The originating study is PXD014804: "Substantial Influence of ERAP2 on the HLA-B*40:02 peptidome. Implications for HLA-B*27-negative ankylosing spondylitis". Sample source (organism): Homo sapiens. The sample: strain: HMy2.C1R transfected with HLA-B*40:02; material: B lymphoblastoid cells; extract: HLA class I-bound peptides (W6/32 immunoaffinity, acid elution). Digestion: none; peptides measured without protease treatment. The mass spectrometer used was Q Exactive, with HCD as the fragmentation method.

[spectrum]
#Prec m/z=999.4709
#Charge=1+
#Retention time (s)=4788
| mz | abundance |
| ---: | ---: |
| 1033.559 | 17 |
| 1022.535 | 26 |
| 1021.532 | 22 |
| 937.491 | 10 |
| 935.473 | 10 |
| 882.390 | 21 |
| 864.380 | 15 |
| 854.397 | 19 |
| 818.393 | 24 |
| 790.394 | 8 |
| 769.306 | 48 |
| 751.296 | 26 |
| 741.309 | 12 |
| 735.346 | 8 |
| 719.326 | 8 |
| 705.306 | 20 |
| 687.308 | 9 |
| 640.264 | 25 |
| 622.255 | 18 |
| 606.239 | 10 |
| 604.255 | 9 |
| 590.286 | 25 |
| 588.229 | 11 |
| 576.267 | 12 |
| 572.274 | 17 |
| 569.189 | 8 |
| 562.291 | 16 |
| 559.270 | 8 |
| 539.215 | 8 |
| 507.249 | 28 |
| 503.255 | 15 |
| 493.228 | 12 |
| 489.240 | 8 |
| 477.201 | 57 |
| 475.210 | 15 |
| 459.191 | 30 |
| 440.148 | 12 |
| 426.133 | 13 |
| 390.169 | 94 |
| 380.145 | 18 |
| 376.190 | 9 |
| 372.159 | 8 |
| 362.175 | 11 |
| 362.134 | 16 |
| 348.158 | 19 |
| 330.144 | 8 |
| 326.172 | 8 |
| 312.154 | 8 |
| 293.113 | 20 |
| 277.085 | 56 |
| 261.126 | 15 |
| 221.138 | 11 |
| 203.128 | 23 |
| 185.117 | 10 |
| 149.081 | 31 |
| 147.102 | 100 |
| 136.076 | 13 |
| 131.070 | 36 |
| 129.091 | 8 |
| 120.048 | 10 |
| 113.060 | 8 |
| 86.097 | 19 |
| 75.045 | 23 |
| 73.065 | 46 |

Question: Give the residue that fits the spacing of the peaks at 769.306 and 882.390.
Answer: The spacing comes out at 113.084. That corresponds to leucine or isoleucine (L/I), residue mass 113.084.

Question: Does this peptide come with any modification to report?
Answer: Yes, specifically oxidation on M5.

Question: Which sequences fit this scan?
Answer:
1. YESLM(ox)EIV | secure, 99%

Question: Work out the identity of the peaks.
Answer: 507.249 y4, 293.113 b2, 380.145 b3, 493.228 b4, 640.264 b5, 769.306 b6, 882.390 b7, 489.240 y4-H2O, 818.393 y7-H2O, 576.267 b5-CH4SO, 622.255 b5-H2O, 705.306 b6-CH4SO, 751.296 b6-H2O, 864.380 b7-H2O, 741.309 a6, 854.397 a7, 935.473 prec-CH4SO, 348.158 SLM(ox) internal, 372.159 LM(ox)E-H2O internal, 390.169 LM(ox)E internal, 477.201 ESLM(ox) internal, 503.255 LM(ox)EI internal, 86.097 imm(L/I), 136.076 imm(Y)

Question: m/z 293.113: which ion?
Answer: m/z 293.113 = b2; the first 2 residues (YE), charge 1+.

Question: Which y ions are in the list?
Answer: y4.

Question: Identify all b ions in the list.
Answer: b2, b3, b4, b5, b6 and b7.